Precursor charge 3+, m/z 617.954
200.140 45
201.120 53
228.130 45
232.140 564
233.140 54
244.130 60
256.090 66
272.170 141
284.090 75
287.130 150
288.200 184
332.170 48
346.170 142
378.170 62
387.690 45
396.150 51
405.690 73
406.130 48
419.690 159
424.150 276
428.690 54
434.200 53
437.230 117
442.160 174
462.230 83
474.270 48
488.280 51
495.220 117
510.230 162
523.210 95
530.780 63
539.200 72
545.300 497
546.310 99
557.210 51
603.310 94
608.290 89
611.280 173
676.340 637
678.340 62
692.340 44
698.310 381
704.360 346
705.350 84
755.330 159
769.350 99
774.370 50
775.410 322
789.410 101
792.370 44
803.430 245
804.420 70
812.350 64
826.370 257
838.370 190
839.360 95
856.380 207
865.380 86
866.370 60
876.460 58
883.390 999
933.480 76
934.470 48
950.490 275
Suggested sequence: WIHGGGM[Oxidation]TLGGASTYDGR
Assignment confidence: 99%
Competing matches: nothing close
Calculated mass: 1850.8370 Da
Intensity explained: 41%
Backbone bonds with an ion: 12 of 17
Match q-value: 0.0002
Taxon: Rattus norvegicus
Neutral mass: 1850.840 Da
Cleavage: one end was not made by the enzyme
Order taken from the database: W1-H3, Y15-D16
Labelled peaks:
y2: 232.14
b7++: 378.17
b8-H2O++: 419.69
b8++: 428.69
b3: 437.23
y4: 510.23
b6: 608.29
y5: 611.28
y6: 698.31
b7: 755.33
y7: 769.35
y8: 826.37
b8-H2O: 838.37
b17++: 839.36
b8: 856.38
y9-H2O: 865.38
y9-NH3: 866.37
y9: 883.39

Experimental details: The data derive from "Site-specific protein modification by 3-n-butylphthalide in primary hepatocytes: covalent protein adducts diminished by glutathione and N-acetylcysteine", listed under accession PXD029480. This one is from Rattus norvegicus. The study compares the hepatotoxicity of 3-n-butylphthalide and its major metabolites in primary human and rat hepatocytes, and maps covalent protein adducts formed by the reactive metabolite 3-OH-NBP. It also tests whether glutathione or N-acetylcysteine reduces these adducts. The single deposited run appears to be a control sample from rat hepatocytes. Cleavage enzyme: trypsin. Instrument used: Q Exactive HF-X.